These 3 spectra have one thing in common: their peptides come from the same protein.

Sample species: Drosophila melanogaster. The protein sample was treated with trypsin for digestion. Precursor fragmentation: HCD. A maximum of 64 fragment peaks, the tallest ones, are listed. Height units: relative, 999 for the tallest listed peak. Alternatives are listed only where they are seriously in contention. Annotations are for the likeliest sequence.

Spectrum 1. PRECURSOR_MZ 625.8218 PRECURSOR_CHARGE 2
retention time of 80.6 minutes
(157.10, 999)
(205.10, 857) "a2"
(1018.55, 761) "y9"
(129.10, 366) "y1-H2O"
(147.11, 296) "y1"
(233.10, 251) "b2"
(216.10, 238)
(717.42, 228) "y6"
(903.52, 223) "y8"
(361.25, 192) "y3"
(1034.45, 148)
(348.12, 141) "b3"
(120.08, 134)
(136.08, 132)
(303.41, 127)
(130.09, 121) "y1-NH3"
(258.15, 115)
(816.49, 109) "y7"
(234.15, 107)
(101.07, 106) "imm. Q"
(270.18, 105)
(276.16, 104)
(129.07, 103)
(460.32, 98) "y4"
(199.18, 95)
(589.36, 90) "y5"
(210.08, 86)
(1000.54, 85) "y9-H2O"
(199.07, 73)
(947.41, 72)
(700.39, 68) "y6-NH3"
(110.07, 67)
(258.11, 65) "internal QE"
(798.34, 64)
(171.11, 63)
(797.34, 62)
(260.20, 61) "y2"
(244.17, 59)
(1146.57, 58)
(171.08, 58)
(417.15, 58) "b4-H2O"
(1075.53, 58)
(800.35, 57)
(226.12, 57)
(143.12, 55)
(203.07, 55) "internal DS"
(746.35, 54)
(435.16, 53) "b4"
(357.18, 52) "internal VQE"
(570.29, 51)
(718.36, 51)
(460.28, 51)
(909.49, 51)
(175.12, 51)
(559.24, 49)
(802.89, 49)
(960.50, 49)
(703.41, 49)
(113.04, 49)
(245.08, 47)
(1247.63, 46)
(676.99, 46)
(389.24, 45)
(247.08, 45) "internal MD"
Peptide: TMDSVQEVTLK (high)

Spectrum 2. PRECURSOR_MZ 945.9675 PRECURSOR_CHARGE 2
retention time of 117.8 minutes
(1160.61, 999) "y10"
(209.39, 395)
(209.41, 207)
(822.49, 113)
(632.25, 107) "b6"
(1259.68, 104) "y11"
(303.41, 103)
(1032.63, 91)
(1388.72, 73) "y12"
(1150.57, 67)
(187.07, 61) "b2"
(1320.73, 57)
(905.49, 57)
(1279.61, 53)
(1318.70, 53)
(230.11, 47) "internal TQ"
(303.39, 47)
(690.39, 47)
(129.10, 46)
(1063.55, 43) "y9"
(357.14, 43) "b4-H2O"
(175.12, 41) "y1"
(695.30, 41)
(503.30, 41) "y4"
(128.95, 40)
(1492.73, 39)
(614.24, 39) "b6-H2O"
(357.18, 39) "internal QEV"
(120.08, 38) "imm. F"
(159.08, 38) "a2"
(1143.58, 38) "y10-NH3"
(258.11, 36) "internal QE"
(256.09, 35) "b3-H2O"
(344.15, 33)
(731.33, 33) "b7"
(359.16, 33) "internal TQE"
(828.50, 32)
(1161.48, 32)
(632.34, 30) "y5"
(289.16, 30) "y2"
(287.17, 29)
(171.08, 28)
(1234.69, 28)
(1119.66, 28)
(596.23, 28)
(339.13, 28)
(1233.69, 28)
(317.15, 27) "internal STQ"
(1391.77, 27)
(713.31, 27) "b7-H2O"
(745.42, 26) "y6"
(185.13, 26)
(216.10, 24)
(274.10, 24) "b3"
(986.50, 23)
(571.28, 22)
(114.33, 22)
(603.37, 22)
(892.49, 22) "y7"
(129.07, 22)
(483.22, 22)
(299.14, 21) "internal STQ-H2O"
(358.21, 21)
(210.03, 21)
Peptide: DASTQEVPGNFLETINR (high)

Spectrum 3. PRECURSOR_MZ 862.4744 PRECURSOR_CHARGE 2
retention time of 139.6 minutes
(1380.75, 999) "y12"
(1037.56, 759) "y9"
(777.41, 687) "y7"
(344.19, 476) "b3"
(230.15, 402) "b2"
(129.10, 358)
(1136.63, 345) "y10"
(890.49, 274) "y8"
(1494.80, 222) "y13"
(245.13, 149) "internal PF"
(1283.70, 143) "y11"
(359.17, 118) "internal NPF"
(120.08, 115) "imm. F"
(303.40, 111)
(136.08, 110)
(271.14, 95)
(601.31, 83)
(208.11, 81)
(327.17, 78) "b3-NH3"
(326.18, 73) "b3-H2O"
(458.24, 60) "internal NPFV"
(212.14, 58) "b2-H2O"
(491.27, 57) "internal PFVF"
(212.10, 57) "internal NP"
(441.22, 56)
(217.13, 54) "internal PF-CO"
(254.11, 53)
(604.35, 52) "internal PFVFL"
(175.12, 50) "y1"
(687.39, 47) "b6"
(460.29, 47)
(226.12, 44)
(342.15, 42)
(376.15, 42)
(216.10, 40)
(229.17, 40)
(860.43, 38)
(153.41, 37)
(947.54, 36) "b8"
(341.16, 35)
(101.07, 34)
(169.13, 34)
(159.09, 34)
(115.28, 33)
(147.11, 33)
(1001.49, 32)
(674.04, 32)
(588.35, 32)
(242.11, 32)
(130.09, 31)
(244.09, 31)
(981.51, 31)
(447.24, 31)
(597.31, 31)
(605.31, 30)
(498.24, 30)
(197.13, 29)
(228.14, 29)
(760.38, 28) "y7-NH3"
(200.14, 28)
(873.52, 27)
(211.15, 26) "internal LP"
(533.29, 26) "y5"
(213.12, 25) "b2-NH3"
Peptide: TKNPFVFLPFGFGPR (high)

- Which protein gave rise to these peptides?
  Probable cytochrome P450 12a5, mitochondrial (Cyp12a5, Q9VE01).

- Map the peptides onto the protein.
  DASTQEVPGNFLETINR (194-210), TMDSVQEVTLK (275-285), TKNPFVFLPFGFGPR (466-480).

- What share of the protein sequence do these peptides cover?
  43 of 536 residues; coverage 8%.